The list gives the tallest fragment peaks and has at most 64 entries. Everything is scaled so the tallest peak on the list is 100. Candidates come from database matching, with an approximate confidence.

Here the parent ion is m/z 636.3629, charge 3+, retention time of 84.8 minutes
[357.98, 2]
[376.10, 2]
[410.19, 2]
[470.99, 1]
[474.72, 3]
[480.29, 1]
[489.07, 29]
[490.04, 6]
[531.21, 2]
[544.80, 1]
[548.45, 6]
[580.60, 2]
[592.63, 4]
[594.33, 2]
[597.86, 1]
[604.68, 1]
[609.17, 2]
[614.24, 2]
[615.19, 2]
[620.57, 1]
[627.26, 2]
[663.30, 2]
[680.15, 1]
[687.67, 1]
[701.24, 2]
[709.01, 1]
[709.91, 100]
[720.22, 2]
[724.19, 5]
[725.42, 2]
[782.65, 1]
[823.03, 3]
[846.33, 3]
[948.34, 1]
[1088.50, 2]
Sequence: (+229.16)-TFNQVEIK(+229.16)PEMI
Confidence: 99%
PTMs: a TMT 6/10/11-plex tag on the N-terminus and a TMT 6/10/11-plex tag on K8; Chemical formula: C81[13C]8H145N17[15N]2O24S; Calculated monoisotopic mass: 1906.0640 Da; Matched intensity: 76%; Protein: Small ribosomal subunit protein uS19 (RPS15, P62841); Residues: 101-112; Protein's organism: Homo sapiens; Precursor neutral mass: 1906.067 Da; Peptide ends: one end was not made by the enzyme; Order not fixed by the main ion series: T1-Q4, P9-E10, M11-I12
Annotated peaks: 410.19 -> b5^2, 474.72 -> b6^2, 489.07 -> y4, 490.04 -> y4 iso1, 531.21 -> b7^2, 709.91 -> b8^2, 720.22 -> b4, 823.03 -> b10^2, 846.33 -> y5, 948.34 -> b6, 1088.50 -> y7

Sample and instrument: Sampled organism(s): Homo sapiens. Experimental condition: strain: WM3918; material: melanoma cells; genotype: CRKL overexpression; extract: anti-V5 immunoprecipitation; multiplexed groups: V5-tagged CRKL bait (6 replicates) and untagged CRKL control (5 replicates). Peptides were generated by digestion with trypsin. The peptide ions were fragmented by CID; the mass spectrometer was Orbitrap Fusion Lumos. Expect fragment mass errors of up to 0.5 m/z.